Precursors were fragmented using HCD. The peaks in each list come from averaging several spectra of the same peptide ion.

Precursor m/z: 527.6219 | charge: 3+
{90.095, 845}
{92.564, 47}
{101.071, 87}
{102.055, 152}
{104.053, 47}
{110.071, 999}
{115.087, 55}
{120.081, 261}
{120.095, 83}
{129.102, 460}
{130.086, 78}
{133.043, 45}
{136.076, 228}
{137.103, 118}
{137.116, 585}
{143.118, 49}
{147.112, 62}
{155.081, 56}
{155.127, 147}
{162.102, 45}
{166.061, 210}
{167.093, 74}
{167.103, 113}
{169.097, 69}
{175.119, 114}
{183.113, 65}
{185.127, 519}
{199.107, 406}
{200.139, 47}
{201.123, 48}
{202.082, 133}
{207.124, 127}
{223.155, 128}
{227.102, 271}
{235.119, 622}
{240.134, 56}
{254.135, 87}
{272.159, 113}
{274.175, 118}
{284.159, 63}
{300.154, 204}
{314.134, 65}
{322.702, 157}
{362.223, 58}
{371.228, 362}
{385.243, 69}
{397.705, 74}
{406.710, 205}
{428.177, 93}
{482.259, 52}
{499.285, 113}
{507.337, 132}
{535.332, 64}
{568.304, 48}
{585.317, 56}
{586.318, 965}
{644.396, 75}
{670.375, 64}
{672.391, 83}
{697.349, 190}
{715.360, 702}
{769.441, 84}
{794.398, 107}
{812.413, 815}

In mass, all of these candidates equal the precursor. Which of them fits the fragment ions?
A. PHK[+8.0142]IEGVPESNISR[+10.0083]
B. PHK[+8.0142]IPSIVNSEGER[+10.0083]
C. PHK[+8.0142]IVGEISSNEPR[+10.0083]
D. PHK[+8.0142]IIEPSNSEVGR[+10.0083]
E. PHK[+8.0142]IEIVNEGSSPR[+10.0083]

Candidate A. In terms of matched b and y ions, the counts are 12 for A, 3 for B, 6 for C, 4 for D and 3 for E.

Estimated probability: 99%
Assigned peaks: 185.127 = y1, 272.159 = y2, 385.243 = y3, 499.285 = y4, 586.318 = y5, 715.360 = y6, 812.413 = y7, 406.710 = y7^2, 235.119 = b2, 371.228 = b3, 670.375 = b6, 769.441 = b7, 482.259 = y4-17, 568.304 = y5-18, 697.349 = y6-18, 794.398 = y7-18, 397.705 = y7-18^2, 207.124 = a2, 183.113 = internal IS-18, 199.107 = internal PE-28, 201.123 = internal IS, 202.082 = internal SN, 227.102 = internal PE, 274.175 = internal HK[+8.0142], 300.154 = internal IEG, 314.134 = internal PES, 428.177 = internal PESN, 102.055 = imm(E), 110.071 = imm(H)